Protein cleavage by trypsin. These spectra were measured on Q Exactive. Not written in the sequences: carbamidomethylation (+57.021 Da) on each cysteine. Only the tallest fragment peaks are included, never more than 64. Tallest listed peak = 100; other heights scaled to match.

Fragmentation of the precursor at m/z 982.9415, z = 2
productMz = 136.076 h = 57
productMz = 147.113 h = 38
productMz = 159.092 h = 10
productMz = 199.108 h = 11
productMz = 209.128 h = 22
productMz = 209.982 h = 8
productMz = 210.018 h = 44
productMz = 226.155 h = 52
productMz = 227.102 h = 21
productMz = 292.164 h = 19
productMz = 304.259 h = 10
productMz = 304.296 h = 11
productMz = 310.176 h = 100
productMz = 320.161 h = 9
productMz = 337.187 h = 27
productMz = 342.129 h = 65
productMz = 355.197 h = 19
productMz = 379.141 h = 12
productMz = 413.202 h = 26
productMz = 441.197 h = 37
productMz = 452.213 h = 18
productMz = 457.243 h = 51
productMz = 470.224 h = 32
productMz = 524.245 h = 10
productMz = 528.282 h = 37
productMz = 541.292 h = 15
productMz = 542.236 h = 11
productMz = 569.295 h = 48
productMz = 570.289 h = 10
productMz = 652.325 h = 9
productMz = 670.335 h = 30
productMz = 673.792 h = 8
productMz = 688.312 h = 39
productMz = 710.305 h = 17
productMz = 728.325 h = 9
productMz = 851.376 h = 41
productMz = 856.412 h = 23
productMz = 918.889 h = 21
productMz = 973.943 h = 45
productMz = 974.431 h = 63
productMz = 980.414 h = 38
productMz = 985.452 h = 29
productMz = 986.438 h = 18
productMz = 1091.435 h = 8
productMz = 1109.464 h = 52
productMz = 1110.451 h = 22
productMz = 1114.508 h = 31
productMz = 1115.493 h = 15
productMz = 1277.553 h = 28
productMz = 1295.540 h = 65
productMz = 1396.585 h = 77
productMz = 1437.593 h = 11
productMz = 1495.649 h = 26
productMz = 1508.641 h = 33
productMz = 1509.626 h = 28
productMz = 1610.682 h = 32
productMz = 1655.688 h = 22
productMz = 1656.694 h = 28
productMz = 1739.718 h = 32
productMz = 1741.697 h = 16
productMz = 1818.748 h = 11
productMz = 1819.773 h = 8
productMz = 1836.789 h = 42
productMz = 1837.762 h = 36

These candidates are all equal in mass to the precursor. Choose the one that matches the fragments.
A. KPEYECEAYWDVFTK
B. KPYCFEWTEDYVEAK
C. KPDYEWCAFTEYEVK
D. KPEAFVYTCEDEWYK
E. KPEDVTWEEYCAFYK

Selected: E, KPEDVTWEEYCAFYK.

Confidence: firm
Assignments: 136.076 -> Y immonium, 147.113 -> y1, 159.092 -> W immonium, 199.108 -> int PE-CO, 209.128 -> b2-NH3, 226.155 -> b2, 227.102 -> int PE, 292.164 -> y2-H2O, 310.176 -> y2, 337.187 -> b3-H2O, 342.129 -> int PED, 355.197 -> b3, 379.141 -> int CAF, 441.197 -> int PEDV, 452.213 -> b4-H2O, 457.243 -> y3, 470.224 -> b4, 528.282 -> y4, 569.295 -> b5, 652.325 -> b6-H2O, 670.335 -> b6, 688.312 -> y5, 710.305 -> b11-H2O 2+, 728.325 -> int PEDVTW, 851.376 -> y6, 856.412 -> b7, 918.889 -> y14 2+, 973.943 -> prec-H2O 2+, 974.431 -> prec-NH3 2+, 980.414 -> y7, 985.452 -> b8, 1091.435 -> y8-H2O, 1109.464 -> y8, 1114.508 -> b9, 1277.553 -> b10, 1295.540 -> y9, 1396.585 -> y10, 1437.593 -> b11, 1495.649 -> y11, 1508.641 -> b12, 1610.682 -> y12, 1655.688 -> b13, 1656.694 -> b13 isotope, 1739.718 -> y13, 1818.748 -> b14, 1819.773 -> y14-NH3, 1836.789 -> y14